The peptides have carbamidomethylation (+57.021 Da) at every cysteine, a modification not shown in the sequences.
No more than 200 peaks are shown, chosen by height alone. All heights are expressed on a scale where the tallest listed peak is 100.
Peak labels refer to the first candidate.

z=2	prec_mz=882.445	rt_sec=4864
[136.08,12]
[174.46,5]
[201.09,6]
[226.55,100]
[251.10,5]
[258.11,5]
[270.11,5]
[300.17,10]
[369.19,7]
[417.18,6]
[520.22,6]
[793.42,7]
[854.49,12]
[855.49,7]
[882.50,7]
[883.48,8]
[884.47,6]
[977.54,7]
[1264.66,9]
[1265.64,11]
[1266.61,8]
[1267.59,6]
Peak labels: 793.42 y7+ | 977.54 y9+ | 1264.66 y12+ | 258.11 b3+ | 136.08 Imm-Y
Best candidate: AGEELTADALGIVGYER
Conf.: 90%
Theoretical neutral mass: 1762.8737 Da
Protein: Vacuolar protein sorting-associated protein 41 (FOMPIDRAFT_1162636, S8FHJ5)
Protein positions: 296-312
Residues whose order the peaks leave open: A1-E3, E4-L5, T6-D8, A9-L10, G11-R17

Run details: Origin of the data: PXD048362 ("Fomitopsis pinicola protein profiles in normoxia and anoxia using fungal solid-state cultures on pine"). The sample comes from Fomitopsis pinicola. The protease used was trypsin. What were the spectra measured on? Orbitrap Exploris 480.